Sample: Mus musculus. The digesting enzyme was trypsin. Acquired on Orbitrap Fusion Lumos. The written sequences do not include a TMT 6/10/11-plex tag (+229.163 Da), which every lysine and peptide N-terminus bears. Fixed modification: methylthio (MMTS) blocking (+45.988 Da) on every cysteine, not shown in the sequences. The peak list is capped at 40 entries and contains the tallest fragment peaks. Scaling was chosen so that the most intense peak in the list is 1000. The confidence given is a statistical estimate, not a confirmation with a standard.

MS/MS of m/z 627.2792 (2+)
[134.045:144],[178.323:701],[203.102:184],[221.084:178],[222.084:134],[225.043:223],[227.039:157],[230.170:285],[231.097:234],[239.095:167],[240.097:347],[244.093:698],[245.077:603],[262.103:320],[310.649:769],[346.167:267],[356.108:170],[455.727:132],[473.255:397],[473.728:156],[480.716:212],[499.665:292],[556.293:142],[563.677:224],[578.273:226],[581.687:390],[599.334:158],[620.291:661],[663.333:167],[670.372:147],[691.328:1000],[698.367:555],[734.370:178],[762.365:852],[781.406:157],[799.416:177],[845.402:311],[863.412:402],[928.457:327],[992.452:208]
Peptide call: DQM(+15.99)AATEQD
Est. probability: 99%
Calculated mass: 1252.5444 Da
Precursor error: -0.5 ppm
Explained intensity: 60%
Cleavages seen: 7 of 8
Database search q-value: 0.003
Organism: Mus musculus
Termini: one end was not made by the enzyme
Matched peaks: 691.328: b(4); 762.365: b(5); 244.093: y(2)-H2O; 620.291: b(3); 245.077: y(2)-NH3; 698.367: b(5)-CH4SO; 863.412: b(6); 473.255: b(2); 928.457: b(7)-CH4SO; 262.103: y(2); 845.402: b(6)-H2O; 230.170: whole tag; 231.097: internal TE; 992.452: b(7); 203.102: internal TE-CO; 734.370: a(5); 799.416: b(6)-CH4SO; 663.333: a(4); 134.045: y(1); 556.293: b(3)-CH4SO